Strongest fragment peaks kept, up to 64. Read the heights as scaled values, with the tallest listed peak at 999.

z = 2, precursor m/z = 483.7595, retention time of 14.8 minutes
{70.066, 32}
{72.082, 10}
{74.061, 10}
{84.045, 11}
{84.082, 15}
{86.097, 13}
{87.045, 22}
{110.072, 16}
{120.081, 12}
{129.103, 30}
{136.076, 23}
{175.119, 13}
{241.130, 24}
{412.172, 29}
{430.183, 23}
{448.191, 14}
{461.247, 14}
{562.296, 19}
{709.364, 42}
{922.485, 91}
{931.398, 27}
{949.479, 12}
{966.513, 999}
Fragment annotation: 175.119 -> y1; 461.247 -> y5; 562.296 -> y6; 709.364 -> y7; 241.130 -> b2-NH3; 74.061 -> a1; 966.513 -> prec; 120.081 -> F immonium
Peptide matches:
* TRFTGATGR (prob. 0.90)
Modifications: none
Chemical formula: C40H67N15O13
Backbone bonds with an ion: 4 of 8
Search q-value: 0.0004
Protein: Protein yippee-like 5 (YPEL5, P62699)
Observed mass: 965.504 Da
Stretches of unproven order: T1-R2, G5-G8

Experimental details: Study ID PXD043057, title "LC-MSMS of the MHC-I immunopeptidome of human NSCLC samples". organism=Homo sapiens. Experimental condition: material: lung tumor tissue; clinical group: non-small cell lung carcinoma; extract: MHC class I immunoprecipitation (W6/32), eluted peptides. The peptides went into the measurement without being digested by a protease. Spectra were acquired on orbitrap.